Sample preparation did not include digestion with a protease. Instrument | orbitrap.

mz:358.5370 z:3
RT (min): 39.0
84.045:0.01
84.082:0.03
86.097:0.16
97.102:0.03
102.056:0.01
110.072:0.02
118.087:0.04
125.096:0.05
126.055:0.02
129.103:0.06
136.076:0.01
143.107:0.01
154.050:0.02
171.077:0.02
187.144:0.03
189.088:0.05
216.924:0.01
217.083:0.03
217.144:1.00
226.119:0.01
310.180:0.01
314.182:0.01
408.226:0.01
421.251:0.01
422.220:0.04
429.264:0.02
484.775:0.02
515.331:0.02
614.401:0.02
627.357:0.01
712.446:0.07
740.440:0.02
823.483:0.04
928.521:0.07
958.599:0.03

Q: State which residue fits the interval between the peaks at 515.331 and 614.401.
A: Observed 99.070, residue mass 99.068, matched to valine (V).

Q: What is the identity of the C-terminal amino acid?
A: V = valine.

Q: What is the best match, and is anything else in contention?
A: SEDKVRQLV (very high, 99%)

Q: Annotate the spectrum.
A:
- immonium E-H2O, 84.045
- immonium K-NH3, 84.082
- immonium L/I, 86.097
- immonium E, 102.056
- y1+, 118.087
- a2+, 189.088
- b2+, 217.083
- b7++, 422.220
- y7++, 429.264
- y8-H2O++, 484.775
- y4+, 515.331
- y5+, 614.401

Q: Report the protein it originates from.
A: F-box/LRR-repeat protein 18 (FBXL18, Q96ME1), residues 81 to 89.

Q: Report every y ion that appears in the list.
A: y1, y4, y5 and y7.

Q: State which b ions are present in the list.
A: b2 and b7.